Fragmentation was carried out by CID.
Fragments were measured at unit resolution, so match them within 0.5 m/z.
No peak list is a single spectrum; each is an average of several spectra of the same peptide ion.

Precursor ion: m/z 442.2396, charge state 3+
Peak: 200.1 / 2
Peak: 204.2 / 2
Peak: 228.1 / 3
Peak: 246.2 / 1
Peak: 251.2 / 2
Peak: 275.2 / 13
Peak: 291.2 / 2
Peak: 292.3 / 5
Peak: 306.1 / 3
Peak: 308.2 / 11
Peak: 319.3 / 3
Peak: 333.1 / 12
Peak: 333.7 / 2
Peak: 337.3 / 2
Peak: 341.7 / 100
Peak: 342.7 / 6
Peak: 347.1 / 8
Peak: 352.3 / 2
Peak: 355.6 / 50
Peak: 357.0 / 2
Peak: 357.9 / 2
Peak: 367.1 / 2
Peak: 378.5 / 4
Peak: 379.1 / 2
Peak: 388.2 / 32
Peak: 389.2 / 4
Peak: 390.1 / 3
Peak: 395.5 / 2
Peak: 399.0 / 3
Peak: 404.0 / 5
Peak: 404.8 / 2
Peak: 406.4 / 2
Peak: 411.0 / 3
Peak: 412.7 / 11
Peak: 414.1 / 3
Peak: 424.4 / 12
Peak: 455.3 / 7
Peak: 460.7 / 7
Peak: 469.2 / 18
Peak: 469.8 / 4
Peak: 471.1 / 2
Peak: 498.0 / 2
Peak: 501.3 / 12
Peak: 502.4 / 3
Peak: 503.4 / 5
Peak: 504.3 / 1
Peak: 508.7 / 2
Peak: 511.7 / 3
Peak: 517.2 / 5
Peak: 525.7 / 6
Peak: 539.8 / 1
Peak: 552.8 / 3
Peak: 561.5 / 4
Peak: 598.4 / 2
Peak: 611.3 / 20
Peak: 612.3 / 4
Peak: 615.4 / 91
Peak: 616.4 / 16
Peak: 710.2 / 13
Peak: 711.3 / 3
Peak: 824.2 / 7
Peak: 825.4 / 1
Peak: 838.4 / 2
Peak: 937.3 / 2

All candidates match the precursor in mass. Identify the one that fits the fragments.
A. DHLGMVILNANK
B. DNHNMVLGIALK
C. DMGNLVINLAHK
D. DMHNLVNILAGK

Candidate D: DMHNLVNILAGK. Per candidate, the matched b and y ions number 0 for A, 10 for B, 4 for C and 22 for D.

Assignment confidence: 99%
Annotated peaks:
275.2 → y3+ +AGK
388.2 → y4+ +L
501.3 → y5+ +I
615.4 → y6+ +N
308.2 → y6++
611.3 → b5+
306.1 → b5++
710.2 → b6+ +V
355.6 → b6++
824.2 → b7+ +N
412.7 → b7++
469.2 → b8++ +I
525.7 → b9++ +L
561.5 → b10++ +A
389.2 → y4+ isotope
502.4 → y5+ isotope
612.3 → b5+ isotope
616.4 → y6+ isotope
711.3 → b6+ isotope